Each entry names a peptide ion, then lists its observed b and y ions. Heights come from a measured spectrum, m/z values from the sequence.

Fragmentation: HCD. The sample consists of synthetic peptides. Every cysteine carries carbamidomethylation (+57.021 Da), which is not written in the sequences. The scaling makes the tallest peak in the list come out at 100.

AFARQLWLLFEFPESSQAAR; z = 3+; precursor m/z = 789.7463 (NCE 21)
1522.8206	9% (b12)
1381.6747	1% (y12)
1375.7521	9% (b11)
1268.5906	9% (y11)
1246.7095	4% (b10)
1121.5222	13% (y10)
1099.6411	16% (b9)
992.4796	28% (y9)
986.5571	14% (b8)
918.4776	2% (b15^2+)
873.4730	7% (b7)
845.4112	100% (y8)
810.4403	2% (b13^2+)
761.9139	20% (b12^2+)
748.3584	7% (y7)
691.3409	4% (y12^2+)
688.3797	50% (b11^2+)
687.3937	6% (b6)
634.7990	8% (y11^2+)
623.8584	18% (b10^2+)
619.3158	6% (y6)
561.2647	2% (y10^2+)
550.3242	23% (b9^2+)
532.2838	4% (y5)
496.7434	23% (y9^2+)
493.7822	14% (b8^2+)
445.2518	2% (y4)
437.2401	2% (b7^2+)
423.2092	42% (y8^2+)
317.1932	2% (y3)
246.1561	2% (y2)
175.1190	2% (y1)

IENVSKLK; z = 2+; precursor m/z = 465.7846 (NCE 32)
817.4778	65% (y7)
784.4564	4% (b7)
688.4352	100% (y6)
574.3923	16% (y5)
475.3239	34% (y4)
456.2453	4% (b4)
409.2425	8% (y7^2+)
388.2918	7% (y3)
357.1768	14% (b3)
344.7213	4% (y6^2+)
260.1969	8% (y2)
243.1339	45% (b2)
147.1128	10% (y1)

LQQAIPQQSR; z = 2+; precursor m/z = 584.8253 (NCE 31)
927.5007	50% (y8)
799.4421	23% (y7)
728.4050	15% (y6)
615.3209	100% (y5)
554.3297	5% (b5)
464.2540	2% (y8^2+)
441.2456	21% (b4)
390.2096	2% (y3)
370.2085	11% (b3)
308.1641	7% (y5^2+)
262.1510	2% (y2)
242.1499	28% (b2)

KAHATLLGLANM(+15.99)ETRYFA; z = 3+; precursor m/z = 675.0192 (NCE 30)
1118.4935	20% (y9)
1090.6367	7% (b11)
1047.4564	40% (y8)
976.5938	33% (b10)
967.5013	7% (b17^2+)
933.4135	33% (y7)
905.5567	60% (b9)
893.9670	47% (b16^2+)
812.4354	53% (b15^2+)
792.4727	100% (b8)
786.3781	60% (y6)
735.4512	33% (b7)
657.3355	67% (y5)
622.3671	27% (b6)
619.3397	27% (b12^2+)
556.2878	27% (y4)
545.8220	20% (b11^2+)
524.2318	13% (y8^2+)
509.2831	13% (b5)
488.8005	47% (b10^2+)
467.2104	7% (y7^2+)
453.2820	93% (b9^2+)
408.2354	13% (b4)
396.7400	47% (b8^2+)
368.2292	27% (b7^2+)
337.1983	13% (b3)
311.6872	13% (b6^2+)
237.1234	40% (y2)
200.1394	13% (b2)